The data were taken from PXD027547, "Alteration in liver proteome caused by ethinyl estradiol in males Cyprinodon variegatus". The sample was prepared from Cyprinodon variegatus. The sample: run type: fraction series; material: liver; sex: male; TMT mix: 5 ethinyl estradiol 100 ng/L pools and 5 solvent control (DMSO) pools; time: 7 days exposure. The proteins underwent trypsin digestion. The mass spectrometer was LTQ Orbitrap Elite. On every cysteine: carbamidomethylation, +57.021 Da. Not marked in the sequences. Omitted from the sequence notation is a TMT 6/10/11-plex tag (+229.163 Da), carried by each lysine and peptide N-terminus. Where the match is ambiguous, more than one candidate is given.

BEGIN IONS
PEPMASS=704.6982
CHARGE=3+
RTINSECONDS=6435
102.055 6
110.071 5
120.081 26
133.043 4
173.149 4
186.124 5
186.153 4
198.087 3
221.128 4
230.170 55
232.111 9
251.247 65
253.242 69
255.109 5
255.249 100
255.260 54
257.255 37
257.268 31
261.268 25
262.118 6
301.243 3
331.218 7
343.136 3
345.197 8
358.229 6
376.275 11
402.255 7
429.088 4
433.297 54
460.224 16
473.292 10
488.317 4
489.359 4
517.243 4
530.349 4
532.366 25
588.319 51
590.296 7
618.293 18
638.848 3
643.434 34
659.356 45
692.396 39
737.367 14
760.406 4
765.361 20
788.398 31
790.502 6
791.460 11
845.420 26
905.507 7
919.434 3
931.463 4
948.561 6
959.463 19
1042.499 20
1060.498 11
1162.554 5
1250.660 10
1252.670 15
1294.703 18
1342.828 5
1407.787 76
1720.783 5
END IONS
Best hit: TAADAEGNTFNVCVGK [99%]
PTMs: only the fixed ones
Molecular formula: C84[13C]8H148N22[15N]2O30S
Share of listed intensity explained: 38%
Bond coverage: 14 of 15
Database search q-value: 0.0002
Protein match: Profilin (A0A3Q2E9M8)
Position in protein: 94-109
Species: Cyprinodon variegatus
Stretches of unproven order: T9-F10
Assignments:
230.170  intact tag
433.297  y2
588.319  b4
659.356  b5
692.396  y4
788.398  b6
120.081  imm. F
845.420  b7
532.366  y3
1042.499  b9-18
959.463  b8
791.460  y5
376.275  y1
473.292  b3
402.255  b2
331.218  b1
905.507  y6
102.055  imm. E
760.406  a6
133.043  imm. C(cam)
931.463  a8